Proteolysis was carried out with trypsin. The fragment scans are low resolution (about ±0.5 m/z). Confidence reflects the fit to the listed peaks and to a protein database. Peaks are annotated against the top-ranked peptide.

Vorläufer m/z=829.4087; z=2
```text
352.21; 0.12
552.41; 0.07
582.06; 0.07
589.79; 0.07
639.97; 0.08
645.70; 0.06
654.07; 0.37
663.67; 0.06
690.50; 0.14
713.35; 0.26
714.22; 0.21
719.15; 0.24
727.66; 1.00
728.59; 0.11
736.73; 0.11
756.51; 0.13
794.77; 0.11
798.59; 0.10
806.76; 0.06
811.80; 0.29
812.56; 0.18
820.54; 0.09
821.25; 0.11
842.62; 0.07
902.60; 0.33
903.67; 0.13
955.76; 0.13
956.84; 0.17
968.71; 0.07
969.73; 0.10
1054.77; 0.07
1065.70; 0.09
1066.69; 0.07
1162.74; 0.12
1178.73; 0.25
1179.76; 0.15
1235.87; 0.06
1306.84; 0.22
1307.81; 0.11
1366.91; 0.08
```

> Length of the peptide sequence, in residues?
Residue count: 13.

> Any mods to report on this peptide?
No, none to report.

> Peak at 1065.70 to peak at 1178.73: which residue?
Taking the difference yields 113.03, in agreement with leucine or isoleucine (L/I), residue mass 113.08.

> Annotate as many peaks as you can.
352.21	y2
756.51	y6
968.71	y8
1366.91	y11
690.50	b5
902.60	b7
1065.70	b8
1178.73	b9
1306.84	b11
654.07	b11(2+)
727.66	b12(2+)
820.54	precursor-H2O(2+)
903.67	b7+i
1066.69	b8+i
1179.76	b9+i
1307.81	b11+i

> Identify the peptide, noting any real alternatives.
YQNKRPDYIGAFW
Estimated confidence: confident, 99%

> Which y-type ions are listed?
y2, y6, y8 and y11.

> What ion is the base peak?
m/z 727.66 is due to b12(2+), that is, the first 12 residues (YQNKRPDYIGAF), charge 2+.

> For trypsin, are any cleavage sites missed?
The enzyme failed to cut after K4, giving a count of 1.

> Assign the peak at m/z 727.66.
The ion observed at m/z 727.66 is b12(2+). It represents the first 12 residues (YQNKRPDYIGAF), charge 2+.